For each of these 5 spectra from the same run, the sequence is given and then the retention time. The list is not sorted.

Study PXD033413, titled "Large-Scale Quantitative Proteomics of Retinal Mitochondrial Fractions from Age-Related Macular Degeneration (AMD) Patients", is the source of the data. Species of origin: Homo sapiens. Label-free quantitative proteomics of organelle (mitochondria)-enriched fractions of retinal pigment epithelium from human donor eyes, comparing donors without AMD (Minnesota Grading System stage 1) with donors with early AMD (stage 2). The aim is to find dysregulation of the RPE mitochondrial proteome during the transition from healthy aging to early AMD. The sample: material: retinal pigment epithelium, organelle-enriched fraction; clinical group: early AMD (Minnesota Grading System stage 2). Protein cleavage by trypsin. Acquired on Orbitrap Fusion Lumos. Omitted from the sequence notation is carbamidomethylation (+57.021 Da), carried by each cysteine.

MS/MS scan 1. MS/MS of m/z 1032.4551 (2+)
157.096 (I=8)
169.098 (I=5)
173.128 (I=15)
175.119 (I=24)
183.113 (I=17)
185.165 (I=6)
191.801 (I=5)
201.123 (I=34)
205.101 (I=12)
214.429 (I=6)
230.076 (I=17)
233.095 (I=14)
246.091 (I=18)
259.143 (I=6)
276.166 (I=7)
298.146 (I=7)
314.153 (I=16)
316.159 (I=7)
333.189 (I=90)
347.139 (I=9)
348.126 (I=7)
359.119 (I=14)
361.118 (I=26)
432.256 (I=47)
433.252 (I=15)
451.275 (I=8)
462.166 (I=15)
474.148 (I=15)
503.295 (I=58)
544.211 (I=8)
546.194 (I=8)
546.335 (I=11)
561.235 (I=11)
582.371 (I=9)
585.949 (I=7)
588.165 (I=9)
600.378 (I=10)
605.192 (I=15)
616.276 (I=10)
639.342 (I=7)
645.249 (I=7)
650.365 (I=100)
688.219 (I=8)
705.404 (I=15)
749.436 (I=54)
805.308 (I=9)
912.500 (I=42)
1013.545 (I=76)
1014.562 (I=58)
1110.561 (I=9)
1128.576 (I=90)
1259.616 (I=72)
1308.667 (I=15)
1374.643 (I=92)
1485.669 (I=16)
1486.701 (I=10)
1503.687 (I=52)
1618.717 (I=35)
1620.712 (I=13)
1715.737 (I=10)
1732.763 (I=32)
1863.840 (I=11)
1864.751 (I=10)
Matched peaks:
* 175.119 = y1 +R
* 276.166 = y2 +T
* 333.189 = y3 +G
* 432.256 = y4 +V
* 503.295 = y5 +A
* 650.365 = y6 +F
* 749.436 = y7 +V
* 912.500 = y8 +Y
* 1013.545 = y9 +T
* 1128.576 = y10 +D
* 1259.616 = y11 +M
* 1374.643 = y12 +D
* 1503.687 = y13 +E
* 1618.717 = y14 +D
* 1732.763 = y15 +N
* 201.123 = b2 +VT
* 561.235 = b5 +MND
* 805.308 = b7 +ED
* 259.143 = y2-NH3
* 316.159 = y3-NH3
* 1110.561 = y10-H2O
* 1485.669 = y13-H2O
* 1715.737 = y15-NH3
* 183.113 = b2-H2O
* 314.153 = b3-H2O
* 544.211 = b5-NH3
* 173.128 = a2
* 157.096 = internal-VG
* 205.101 = internal-TM-CO
* 230.076 = internal-ND
* 233.095 = internal-TM
* 246.091 = internal-MN
* 347.139 = internal-TMN
* 348.126 = internal-MDT
* 359.119 = internal-NDE
* 361.118 = internal-MND
* 462.166 = internal-TMND
* 474.148 = internal-NDED
First choice: VTMNDEDMDTYVFAVGTR (confident)
RT (min): 103.0

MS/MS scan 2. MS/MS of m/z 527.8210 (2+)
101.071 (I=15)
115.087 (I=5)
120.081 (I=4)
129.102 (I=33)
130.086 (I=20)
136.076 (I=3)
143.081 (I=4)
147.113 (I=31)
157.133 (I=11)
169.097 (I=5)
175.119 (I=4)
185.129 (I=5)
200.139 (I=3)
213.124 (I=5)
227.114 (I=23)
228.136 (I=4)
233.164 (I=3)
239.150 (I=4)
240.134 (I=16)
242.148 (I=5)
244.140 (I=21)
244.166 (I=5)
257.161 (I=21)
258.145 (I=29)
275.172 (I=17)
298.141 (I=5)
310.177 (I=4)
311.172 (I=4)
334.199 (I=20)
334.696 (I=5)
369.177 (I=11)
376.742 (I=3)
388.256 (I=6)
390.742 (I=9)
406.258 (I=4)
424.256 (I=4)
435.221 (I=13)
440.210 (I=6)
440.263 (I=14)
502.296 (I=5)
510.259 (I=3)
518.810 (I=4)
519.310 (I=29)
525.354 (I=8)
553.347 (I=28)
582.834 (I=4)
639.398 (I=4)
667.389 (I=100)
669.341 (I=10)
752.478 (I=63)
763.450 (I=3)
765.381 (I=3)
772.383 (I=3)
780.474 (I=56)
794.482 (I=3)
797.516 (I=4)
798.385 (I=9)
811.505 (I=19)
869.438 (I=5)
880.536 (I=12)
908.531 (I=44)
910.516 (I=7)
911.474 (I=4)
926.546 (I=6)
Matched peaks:
* 147.113 = y1 +K
* 275.172 = y2 +Q
* 388.256 = y3 +I
* 502.296 = y4 +N
* 811.505 = y7 +PVI
* 406.258 = y7^2+
* 244.140 = b2 +SR
* 440.263 = b4 +PV
* 553.347 = b5 +I
* 667.389 = b6 +N
* 334.199 = b6^2+
* 780.474 = b7 +I
* 390.742 = b7^2+
* 908.531 = b8 +Q
* 129.102 = y1-H2O
* 130.086 = y1-NH3
* 257.161 = y2-H2O
* 258.145 = y2-NH3
* 794.482 = y7-NH3
* 227.114 = b2-NH3
* 763.450 = b7-NH3
* 525.354 = a5
* 639.398 = a6
* 752.478 = a7
* 880.536 = a8
* 519.310 = parent-NH3^2+
* 200.139 = internal-IN-CO
* 228.136 = internal-IN
* 242.148 = internal-IQ
* 424.256 = internal-PVIN
* 101.071 = imm Q
First choice: SRPVINIQK (confident)
RT (min): 27.8

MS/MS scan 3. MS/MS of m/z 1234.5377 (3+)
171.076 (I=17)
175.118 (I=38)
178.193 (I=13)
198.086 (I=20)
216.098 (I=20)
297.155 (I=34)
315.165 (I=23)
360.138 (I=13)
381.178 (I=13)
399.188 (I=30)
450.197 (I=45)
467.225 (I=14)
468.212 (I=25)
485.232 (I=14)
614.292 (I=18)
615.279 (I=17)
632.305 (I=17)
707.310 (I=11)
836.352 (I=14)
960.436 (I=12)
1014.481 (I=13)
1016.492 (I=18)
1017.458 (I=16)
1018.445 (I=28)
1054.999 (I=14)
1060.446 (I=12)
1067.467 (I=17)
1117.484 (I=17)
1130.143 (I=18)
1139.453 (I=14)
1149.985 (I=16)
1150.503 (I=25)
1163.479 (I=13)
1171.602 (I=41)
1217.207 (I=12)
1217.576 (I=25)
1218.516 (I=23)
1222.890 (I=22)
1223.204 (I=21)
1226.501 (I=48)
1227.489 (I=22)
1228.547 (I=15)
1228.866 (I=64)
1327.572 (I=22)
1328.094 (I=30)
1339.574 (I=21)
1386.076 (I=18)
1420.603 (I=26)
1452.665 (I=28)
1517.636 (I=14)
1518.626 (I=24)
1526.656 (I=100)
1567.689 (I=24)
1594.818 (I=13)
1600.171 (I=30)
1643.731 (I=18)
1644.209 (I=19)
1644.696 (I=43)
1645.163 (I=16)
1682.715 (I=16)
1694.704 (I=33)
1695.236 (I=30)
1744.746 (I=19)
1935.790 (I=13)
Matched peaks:
* 175.118 = y1 +R
* 707.310 = y5
* 836.352 = y6 +E
* 1139.453 = y9 +SSE
* 1226.501 = y10 +S
* 1339.574 = y11 +L
* 1452.665 = y12 +L
* 1567.689 = y13 +D
* 1682.715 = y14 +D
* 1149.985 = y19^2+
* 1218.516 = y20^2+ +H
* 1327.572 = y22^2+ +AF
* 1420.603 = y24^2+ +AD
* 1526.656 = y26^2+ +PD
* 1600.171 = y27^2+ +F
* 216.098 = b2 +QS
* 315.165 = b3 +V
* 1517.636 = y26-H2O^2+
* 198.086 = b2-H2O
* 297.155 = b3-H2O
* 399.188 = b4-NH3
* 485.232 = b5-H2O
* 632.305 = b6-H2O
* 1228.547 = parent-H2O^3+
* 1228.866 = parent-NH3^3+
First choice: QSVTSFPDADAFHHQVHDDDLLSSSEEECKDR (confident)
RT (min): 63.7

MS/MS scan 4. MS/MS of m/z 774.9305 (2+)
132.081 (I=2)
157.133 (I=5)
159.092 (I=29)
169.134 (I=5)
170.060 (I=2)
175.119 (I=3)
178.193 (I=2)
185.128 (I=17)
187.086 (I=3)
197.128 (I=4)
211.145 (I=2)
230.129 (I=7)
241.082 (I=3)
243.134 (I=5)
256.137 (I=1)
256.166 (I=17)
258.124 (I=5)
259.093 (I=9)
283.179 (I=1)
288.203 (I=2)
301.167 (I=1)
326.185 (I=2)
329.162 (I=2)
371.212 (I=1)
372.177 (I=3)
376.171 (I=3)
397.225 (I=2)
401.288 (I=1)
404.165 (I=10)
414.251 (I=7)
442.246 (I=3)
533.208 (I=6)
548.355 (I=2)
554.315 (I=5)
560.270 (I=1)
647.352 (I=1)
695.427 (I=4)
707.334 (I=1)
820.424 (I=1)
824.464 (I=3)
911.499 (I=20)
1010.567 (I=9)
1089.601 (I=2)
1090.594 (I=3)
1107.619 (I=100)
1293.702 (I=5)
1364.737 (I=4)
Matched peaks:
* 175.119 = y1 +R
* 288.203 = y2 +I
* 401.288 = y3 +L
* 548.355 = y4 +F
* 695.427 = y5 +F
* 824.464 = y6 +E
* 911.499 = y7 +S
* 1010.567 = y8 +V
* 1107.619 = y9 +P
* 554.315 = y9^2+
* 1293.702 = y10 +W
* 647.352 = y10^2+
* 1364.737 = y11 +A
* 185.128 = b2 +IA
* 256.166 = b3 +A
* 442.246 = b4 +W
* 1089.601 = y9-H2O
* 1090.594 = y9-NH3
* 157.133 = a2
* 414.251 = a4
* 169.134 = internal-PV-CO
* 197.128 = internal-PV
* 230.129 = internal-AW-CO
* 258.124 = internal-AW
* 329.162 = internal-AAW
* 560.270 = internal-PVSEF
* 159.092 = imm W
First choice: IAAWPVSEFFLIR (confident)
RT (min): 142.9

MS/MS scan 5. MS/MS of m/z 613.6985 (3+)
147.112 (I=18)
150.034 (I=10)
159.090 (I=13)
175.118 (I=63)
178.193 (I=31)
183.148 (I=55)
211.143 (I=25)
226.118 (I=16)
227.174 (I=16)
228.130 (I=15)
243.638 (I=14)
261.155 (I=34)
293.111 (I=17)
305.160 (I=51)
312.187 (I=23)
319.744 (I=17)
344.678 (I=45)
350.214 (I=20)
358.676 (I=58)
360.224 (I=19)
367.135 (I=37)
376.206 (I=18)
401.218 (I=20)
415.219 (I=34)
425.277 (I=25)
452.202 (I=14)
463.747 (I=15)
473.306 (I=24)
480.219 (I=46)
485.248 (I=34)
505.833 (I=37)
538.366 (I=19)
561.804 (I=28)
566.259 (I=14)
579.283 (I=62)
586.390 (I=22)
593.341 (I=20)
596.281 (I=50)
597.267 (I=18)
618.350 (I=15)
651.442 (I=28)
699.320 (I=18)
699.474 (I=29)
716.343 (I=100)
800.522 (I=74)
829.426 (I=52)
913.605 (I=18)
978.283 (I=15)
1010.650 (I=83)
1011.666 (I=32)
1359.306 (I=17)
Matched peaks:
* 147.112 = y1 +K
* 261.155 = y2 +N
* 360.224 = y3 +V
* 473.306 = y4 +L
* 586.390 = y5 +I
* 699.474 = y6 +L
* 800.522 = y7 +T
* 913.605 = y8 +L
* 1010.650 = y9 +P
* 505.833 = y9^2+
* 367.135 = b3 +DNH
* 480.219 = b4 +L
* 579.283 = b5 +V
* 716.343 = b6 +H
* 358.676 = b6^2+
* 829.426 = b7 +L
* 415.219 = b7^2+
* 463.747 = b8^2+ +P
* 699.320 = b6-NH3
* 561.804 = b10-H2O^2+
* 618.350 = b11-H2O^2+
* 183.148 = internal-LP-CO
* 211.143 = internal-LP
* 227.174 = internal-LI
* 425.277 = internal-LPLT
* 651.442 = internal-PLTLIL
First choice: DNHLVHLPLTLILVNK (confident)
RT (min): 121.7